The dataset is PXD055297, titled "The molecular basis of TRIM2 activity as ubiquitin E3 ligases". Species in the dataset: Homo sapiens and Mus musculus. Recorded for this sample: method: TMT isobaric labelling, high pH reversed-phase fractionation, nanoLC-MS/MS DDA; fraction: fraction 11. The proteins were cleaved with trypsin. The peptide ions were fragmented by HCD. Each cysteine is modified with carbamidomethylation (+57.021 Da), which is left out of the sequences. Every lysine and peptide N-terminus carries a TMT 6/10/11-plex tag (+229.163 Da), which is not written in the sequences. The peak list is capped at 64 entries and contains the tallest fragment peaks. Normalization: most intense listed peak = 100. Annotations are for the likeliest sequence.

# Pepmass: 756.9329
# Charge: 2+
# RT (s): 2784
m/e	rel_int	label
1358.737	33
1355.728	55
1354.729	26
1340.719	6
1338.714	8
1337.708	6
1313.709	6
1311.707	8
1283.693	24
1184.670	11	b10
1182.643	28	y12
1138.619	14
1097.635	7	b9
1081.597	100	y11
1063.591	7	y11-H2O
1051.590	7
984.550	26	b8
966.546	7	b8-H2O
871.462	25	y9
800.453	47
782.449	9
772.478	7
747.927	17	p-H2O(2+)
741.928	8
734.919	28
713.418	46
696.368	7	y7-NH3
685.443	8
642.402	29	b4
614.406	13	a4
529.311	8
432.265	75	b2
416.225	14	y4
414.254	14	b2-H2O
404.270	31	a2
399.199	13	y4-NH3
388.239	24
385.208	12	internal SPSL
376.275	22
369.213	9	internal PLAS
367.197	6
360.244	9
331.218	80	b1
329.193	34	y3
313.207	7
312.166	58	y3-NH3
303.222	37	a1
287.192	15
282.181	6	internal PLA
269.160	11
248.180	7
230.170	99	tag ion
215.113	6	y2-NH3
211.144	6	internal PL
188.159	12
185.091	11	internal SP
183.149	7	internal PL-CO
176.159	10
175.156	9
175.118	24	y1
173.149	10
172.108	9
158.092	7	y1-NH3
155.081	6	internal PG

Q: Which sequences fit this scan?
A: {"TTPLASPSLSPGR": "very high, 99%"}

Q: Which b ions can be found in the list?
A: b1, b2, b4, b8, b9 and b10.

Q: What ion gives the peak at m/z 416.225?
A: The peak at m/z 416.225 belongs to y4, i.e. the last 4 residues (SPGR), charge 1+.